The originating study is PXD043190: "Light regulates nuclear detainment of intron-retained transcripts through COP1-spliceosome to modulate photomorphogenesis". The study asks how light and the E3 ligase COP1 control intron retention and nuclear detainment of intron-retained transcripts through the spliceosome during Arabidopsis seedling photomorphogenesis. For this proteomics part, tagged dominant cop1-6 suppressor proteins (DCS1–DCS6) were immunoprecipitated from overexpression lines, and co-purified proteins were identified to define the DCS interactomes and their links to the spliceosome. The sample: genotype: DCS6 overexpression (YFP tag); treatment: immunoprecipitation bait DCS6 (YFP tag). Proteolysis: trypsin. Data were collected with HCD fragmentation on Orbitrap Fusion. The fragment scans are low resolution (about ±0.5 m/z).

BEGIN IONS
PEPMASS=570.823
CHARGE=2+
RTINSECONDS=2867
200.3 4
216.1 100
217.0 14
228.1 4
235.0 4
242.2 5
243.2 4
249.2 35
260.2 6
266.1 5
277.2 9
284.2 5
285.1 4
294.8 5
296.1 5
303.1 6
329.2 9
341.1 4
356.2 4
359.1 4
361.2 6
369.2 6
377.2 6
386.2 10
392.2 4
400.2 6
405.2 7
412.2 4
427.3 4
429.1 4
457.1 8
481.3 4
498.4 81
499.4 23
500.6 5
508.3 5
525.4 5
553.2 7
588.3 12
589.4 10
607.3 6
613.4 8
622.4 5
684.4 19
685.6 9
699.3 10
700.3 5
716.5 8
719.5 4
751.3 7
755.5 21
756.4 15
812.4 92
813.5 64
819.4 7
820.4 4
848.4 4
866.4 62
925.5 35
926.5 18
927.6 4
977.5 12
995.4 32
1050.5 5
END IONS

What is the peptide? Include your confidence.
{"TNIGAADPLIR": 0.99}

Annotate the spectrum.
216.1 (b2), 329.2 (b3), 386.2 (b4), 457.1 (b5), 481.3 (y4-NH3), 498.4 (y4), 499.4 (y4 isotope), 613.4 (y5), 684.4 (y6), 755.5 (y7), 812.4 (y8), 925.5 (y9), 926.5 (y9 isotope)

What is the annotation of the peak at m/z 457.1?
The ion observed at m/z 457.1 is b5. It represents the first 5 residues (TNIGA), charge 1+.

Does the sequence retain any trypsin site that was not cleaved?
The peptide contains none.